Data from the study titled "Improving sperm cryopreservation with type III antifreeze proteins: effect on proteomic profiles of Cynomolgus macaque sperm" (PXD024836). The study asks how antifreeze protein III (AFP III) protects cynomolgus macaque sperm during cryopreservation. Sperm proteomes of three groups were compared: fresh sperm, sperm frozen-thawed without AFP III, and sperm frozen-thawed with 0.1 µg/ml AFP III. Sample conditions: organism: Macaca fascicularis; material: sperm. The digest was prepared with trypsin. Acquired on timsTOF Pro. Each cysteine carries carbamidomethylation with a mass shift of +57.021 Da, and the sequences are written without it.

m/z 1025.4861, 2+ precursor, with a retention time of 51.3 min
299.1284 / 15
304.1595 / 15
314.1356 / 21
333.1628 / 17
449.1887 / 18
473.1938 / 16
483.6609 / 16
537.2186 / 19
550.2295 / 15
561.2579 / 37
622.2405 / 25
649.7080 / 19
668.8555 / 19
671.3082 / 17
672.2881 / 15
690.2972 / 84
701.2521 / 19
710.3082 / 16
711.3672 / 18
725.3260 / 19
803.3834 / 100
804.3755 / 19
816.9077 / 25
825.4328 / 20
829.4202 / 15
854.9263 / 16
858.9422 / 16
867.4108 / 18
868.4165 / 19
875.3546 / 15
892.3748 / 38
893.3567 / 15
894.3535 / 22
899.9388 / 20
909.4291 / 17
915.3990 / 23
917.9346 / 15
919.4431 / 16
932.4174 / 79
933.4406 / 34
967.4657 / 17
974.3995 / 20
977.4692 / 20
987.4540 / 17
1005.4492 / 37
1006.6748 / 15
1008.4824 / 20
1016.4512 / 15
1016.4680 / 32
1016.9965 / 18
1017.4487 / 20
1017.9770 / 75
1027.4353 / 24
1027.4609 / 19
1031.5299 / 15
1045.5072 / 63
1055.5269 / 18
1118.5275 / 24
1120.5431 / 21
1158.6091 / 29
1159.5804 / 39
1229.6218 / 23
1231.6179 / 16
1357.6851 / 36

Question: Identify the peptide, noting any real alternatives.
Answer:
* SQTMSSAQALLELEEQER (confidence 99%)

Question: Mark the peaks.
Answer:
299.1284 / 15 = b3-H2O
304.1595 / 15 = y2
314.1356 / 21 = ?
333.1628 / 17 = ?
449.1887 / 18 = ?
473.1938 / 16 = ?
483.6609 / 16 = ?
537.2186 / 19 = ?
550.2295 / 15 = ?
561.2579 / 37 = y4
622.2405 / 25 = b6
649.7080 / 19 = ?
668.8555 / 19 = ?
671.3082 / 17 = ?
672.2881 / 15 = y5-H2O
690.2972 / 84 = y5
701.2521 / 19 = ?
710.3082 / 16 = ?
711.3672 / 18 = ?
725.3260 / 19 = ?
803.3834 / 100 = y6
804.3755 / 19 = ?
816.9077 / 25 = ?
825.4328 / 20 = ?
829.4202 / 15 = ?
854.9263 / 16 = ?
858.9422 / 16 = ?
867.4108 / 18 = y15²⁺
868.4165 / 19 = ?
875.3546 / 15 = b9-NH3
892.3748 / 38 = b9
893.3567 / 15 = ?
894.3535 / 22 = ?
899.9388 / 20 = ?
909.4291 / 17 = y16-NH3²⁺
915.3990 / 23 = y7-NH3
917.9346 / 15 = y16²⁺
919.4431 / 16 = ?
932.4174 / 79 = y7
933.4406 / 34 = ?
967.4657 / 17 = ?
974.3995 / 20 = ?
977.4692 / 20 = ?
987.4540 / 17 = b10-H2O
1005.4492 / 37 = b10
1006.6748 / 15 = ?
1008.4824 / 20 = ?
1016.4512 / 15 = ?
1016.4680 / 32 = precursor-H2O²⁺
1016.9965 / 18 = ?
1017.4487 / 20 = ?
1017.9770 / 75 = ?
1027.4353 / 24 = ?
1027.4609 / 19 = ?
1031.5299 / 15 = ?
1045.5072 / 63 = y8
1055.5269 / 18 = ?
1118.5275 / 24 = b11
1120.5431 / 21 = ?
1158.6091 / 29 = ?
1159.5804 / 39 = ?
1229.6218 / 23 = y10
1231.6179 / 16 = ?
1357.6851 / 36 = y11

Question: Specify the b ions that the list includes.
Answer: b6, b9, b10 and b11.

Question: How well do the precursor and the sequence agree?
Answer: From the calculated m/z, 1025.4915, an error of -5.3 ppm follows.

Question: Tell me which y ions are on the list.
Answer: y2, y4, y5, y6, y7, y8, y10, y11, y15 and y16.